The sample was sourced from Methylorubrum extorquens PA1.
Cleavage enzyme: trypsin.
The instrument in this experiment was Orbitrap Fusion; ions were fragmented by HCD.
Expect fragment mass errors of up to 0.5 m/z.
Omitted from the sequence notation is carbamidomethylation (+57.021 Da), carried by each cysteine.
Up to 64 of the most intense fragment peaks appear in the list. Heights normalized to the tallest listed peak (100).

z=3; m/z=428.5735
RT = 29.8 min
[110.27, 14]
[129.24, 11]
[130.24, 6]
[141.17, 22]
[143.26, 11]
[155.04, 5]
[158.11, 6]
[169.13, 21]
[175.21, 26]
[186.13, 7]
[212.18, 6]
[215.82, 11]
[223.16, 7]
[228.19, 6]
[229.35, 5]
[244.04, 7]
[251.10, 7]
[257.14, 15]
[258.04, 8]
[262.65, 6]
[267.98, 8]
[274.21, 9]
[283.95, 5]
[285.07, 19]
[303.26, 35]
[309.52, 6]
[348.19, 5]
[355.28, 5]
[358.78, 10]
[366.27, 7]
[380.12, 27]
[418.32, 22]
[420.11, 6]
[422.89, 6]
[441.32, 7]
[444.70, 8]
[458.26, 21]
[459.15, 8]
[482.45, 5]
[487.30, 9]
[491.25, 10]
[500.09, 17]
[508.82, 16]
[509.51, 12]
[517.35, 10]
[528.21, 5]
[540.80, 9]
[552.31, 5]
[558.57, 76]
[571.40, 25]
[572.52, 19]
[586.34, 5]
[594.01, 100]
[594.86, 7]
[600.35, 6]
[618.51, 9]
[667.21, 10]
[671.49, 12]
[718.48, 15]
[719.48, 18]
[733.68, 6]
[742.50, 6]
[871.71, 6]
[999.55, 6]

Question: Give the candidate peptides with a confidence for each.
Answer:
#1 PAVQETIDRVR 0.99

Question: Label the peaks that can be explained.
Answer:
- 141.17: a2
- 158.11: y1-NH3
- 169.13: b2
- 175.21: y1
- 215.82: y3 2+
- 257.14: y2-NH3
- 267.98: b3
- 274.21: y2
- 380.12: y6 2+
- 444.70: y7 2+
- 508.82: y8 2+
- 528.21: y4-NH3
- 558.57: y9 2+
- 594.01: y10 2+
- 999.55: y8-NH3

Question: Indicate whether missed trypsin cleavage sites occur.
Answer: 1 skipped, after R9.

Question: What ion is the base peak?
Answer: Assignment for m/z 594.01: y10 2+, i.e. the last 10 residues (AVQETIDRVR), charge 2+.

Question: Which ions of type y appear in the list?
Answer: y1, y2, y3, y6, y7, y8, y9 and y10.